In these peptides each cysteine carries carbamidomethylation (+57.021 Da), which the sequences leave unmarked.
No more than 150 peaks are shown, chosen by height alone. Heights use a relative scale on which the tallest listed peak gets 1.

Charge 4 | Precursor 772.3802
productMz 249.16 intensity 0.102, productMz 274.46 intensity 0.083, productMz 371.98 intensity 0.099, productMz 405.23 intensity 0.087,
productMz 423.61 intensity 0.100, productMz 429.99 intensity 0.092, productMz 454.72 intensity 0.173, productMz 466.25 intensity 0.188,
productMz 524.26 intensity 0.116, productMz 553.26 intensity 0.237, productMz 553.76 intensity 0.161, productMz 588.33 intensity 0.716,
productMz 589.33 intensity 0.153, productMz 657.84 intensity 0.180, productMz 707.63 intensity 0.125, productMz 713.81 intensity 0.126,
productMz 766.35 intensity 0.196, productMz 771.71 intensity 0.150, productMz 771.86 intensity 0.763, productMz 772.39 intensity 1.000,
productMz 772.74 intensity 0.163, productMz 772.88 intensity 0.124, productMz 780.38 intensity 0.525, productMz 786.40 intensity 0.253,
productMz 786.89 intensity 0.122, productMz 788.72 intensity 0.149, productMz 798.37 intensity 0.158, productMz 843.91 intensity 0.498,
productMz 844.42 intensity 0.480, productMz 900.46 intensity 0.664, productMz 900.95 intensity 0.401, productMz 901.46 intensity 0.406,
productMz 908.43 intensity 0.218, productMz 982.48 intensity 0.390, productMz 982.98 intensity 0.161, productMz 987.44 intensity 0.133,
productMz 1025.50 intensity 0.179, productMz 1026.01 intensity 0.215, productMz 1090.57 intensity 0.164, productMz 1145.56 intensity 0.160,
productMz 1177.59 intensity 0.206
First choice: AAVSHWQQQSYLDSGIHSGATTTAPSLSGK isolated at M+1, probability 0.90
Modified residues: none
Monoisotopic mass: 3084.4901 Da
Cleavages seen: 11 of 29
Protein match: Catenin beta-1 (CTNNB1, P35222)
Location: 20-49
Order not shown by the fragments: A1-H5, W6-Q7, S10-Y11, S14-I16, G19-A24, P25-K30
Labelled peaks: 588.33 is y6, 900.46 is y19^2, 780.38 is b7, 843.91 is y18^2, 844.42 is y18^2 iso1, 786.40 is y17^2, 553.26 is b10-H2O^2, 908.43 is b8, 1026.01 is y21^2 iso1, 1177.59 is y13, 466.25 is b5, 657.84 is y14^2, 1025.50 is y21^2, 454.72 is b8^2, 1090.57 is y12, 553.76 is b10-H2O^2 iso1, 589.33 is y6 iso1

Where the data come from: Species: Homo sapiens. Experimental condition: material: colon mucosal biopsy (sigmoid colon); clinical group: healthy; treatment: formalin-fixed paraffin-embedded; time: 0 min before stabilization; method: label-free nanoLC-MS/MS, Q Exactive Plus, positive HCD. The peptides result from digestion with trypsin. Ion dissociation was performed by HCD.